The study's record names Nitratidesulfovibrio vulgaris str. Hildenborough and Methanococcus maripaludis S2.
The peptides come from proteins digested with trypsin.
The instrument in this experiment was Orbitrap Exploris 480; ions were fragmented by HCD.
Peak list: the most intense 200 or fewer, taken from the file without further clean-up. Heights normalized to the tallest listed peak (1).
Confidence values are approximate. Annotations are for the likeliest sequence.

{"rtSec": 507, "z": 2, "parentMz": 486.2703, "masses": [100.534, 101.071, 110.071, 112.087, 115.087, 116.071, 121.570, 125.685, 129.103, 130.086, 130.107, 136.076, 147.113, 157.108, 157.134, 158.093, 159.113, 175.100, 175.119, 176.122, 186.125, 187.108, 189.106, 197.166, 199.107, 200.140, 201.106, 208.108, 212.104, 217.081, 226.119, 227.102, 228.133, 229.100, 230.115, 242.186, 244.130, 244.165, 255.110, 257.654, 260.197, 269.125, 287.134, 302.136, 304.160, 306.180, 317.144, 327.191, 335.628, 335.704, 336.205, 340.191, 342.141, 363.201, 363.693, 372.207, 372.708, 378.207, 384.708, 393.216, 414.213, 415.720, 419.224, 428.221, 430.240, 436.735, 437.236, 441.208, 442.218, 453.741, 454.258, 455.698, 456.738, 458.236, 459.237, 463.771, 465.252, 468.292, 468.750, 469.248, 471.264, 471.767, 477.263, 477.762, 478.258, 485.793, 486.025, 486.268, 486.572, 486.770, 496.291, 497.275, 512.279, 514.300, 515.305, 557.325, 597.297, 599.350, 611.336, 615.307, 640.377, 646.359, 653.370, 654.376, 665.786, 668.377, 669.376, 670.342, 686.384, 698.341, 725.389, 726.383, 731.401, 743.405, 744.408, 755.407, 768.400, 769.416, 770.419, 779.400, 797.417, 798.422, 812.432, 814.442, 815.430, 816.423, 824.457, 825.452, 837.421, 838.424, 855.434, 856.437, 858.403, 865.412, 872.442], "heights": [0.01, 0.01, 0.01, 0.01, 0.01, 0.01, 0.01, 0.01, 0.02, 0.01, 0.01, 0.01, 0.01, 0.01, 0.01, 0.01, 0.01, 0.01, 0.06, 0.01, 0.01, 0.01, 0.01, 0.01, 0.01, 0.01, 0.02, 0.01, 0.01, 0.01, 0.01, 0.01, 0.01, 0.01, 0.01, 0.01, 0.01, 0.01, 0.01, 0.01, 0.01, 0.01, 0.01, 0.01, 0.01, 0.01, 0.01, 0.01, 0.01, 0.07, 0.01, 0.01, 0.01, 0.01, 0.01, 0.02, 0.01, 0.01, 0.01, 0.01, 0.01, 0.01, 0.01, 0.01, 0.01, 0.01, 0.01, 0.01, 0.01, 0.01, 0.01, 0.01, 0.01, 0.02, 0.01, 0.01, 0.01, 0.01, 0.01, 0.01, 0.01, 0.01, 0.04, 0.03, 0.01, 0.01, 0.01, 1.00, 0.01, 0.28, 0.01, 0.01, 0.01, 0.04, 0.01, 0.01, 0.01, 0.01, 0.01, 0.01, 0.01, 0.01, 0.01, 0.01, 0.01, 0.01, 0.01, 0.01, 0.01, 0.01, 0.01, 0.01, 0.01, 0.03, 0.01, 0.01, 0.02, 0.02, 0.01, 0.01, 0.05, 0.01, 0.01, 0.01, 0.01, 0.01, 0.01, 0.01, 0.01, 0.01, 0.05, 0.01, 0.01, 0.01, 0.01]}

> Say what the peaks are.
y1+ (175.119); y2+ (304.160); y4+ (514.300); y4++ (257.654); y5++ (335.704); y6++ (393.216); y7++ (436.735); b2+ (187.108); b3+ (302.136); b4+ (458.236); b6+ (668.377); b7+ (797.417); y1-H2O+ (157.108); y1-NH3+ (158.093); y2-NH3+ (287.134); y4-H2O+ (496.291); y4-NH3+ (497.275); y5-NH3+ (653.370); y5-NH3++ (327.191); y6-NH3+ (768.400); y6-NH3++ (384.708); y7-NH3+ (855.434); y7-NH3++ (428.221); b4-NH3+ (441.208); b7-H2O+ (779.400); a2+ (159.113); a4+ (430.240); a6+ (640.377); a7+ (769.416); prec-H2O++ (477.263); prec++ (486.268); immonium R-NH3 (112.087); y1+ isotope (176.122); y5++ isotope (336.205); y7++ isotope (437.236); b4+ isotope (459.237); prec-H2O++ isotope (477.762); prec++ isotope (486.770); y4+ isotope (515.305); y5-NH3+ isotope (654.376); b6+ isotope (669.376); a7+ isotope (770.419); b7+ isotope (798.422); y7-NH3+ isotope (856.437)

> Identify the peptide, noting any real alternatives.
VSDRPLER (firm)

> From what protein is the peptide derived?
2-phosphoglycerate kinase (pgk2, Q6LXC1, Methanococcus maripaludis), residues 244 to 251.

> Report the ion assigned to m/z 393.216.
The ion y6++ accounts for m/z 393.216: the last 6 residues (DRPLER), charge 2+.

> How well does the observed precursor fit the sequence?
A theoretical m/z of 486.2671 puts the error at +6.6 ppm.